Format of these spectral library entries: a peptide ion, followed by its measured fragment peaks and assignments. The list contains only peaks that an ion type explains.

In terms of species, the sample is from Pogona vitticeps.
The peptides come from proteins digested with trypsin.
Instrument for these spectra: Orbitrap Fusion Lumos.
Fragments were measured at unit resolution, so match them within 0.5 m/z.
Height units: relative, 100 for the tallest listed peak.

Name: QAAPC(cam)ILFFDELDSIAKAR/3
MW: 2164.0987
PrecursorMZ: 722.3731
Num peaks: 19
510.23 57 b5-H2O
540.41 26 y5-H2O
633.02 69 y11^2
645.53 50 y6
646.70 20 y6 M+1
706.67 49 y12^2
716.41 65 precursor-H2O^3
736.42 20 b7-H2O
760.49 52 y7
763.17 42 y13^2
819.55 33 y14^2
873.53 27 y8
899.62 37 y15^2
948.19 100 y16^2
1002.58 19 y9
1117.66 47 y10
1264.71 53 y11
1411.75 45 y12
1524.80 25 y13
Est. probability: 0.99